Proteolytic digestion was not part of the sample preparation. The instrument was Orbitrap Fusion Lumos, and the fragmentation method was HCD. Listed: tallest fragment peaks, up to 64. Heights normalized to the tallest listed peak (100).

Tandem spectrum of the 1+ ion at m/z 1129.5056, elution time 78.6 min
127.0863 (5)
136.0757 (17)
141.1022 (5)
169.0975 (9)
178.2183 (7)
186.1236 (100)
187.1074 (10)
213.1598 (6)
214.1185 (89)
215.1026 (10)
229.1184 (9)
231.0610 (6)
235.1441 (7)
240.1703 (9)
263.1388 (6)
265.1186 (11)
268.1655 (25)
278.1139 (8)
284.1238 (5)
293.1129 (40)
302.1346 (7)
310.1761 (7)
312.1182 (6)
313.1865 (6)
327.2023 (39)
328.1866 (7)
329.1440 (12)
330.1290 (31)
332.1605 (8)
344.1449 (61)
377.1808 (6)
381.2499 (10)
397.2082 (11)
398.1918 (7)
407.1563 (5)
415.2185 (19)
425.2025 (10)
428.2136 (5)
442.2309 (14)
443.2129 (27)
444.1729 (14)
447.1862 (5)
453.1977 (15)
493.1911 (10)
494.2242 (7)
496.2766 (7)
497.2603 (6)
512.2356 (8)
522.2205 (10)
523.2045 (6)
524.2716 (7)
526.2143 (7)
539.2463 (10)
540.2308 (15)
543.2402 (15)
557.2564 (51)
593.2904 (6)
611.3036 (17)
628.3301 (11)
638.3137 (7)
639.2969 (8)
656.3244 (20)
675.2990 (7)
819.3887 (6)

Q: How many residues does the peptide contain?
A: Length: 9 residues.

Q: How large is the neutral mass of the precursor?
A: It comes to 1128.498 Da, via (m/z − 1.00728) × 1.

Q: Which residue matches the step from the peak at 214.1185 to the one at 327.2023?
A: A residue mass of 113.0841, that of leucine or isoleucine (L/I), matches the observed gap of 113.0838.

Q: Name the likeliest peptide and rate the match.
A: NVLDDVYEY
Posterior probability: 0.99

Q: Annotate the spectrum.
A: 136.08 is imm Y, 186.12 is a2, 187.11 is internal DV-CO, 213.16 is internal VL, 214.12 is b2, 215.10 is internal DV, 229.12 is internal LD, 231.06 is internal DD, 235.14 is internal VY-CO, 263.14 is internal VY, 293.11 is y2-H2O, 327.20 is b3, 328.19 is internal VLD, 330.13 is internal DDV, 344.14 is internal LDD, 425.20 is b4-NH3, 442.23 is b4, 443.21 is internal VLDD, 493.19 is internal DDVY, 539.25 is b5-H2O, 540.23 is b5-NH3, 557.26 is b5, 628.33 is a6, 638.31 is b6-H2O, 639.30 is b6-NH3, 656.32 is b6, 819.39 is b7

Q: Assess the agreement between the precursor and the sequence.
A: From the calculated m/z, 1129.5048, an error of +0.7 ppm follows.

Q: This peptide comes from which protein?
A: Rap guanine nucleotide exchange factor 5 (RAPGEF5, Q92565), residues 178 to 186.

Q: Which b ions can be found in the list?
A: b2, b3, b4, b5, b6 and b7.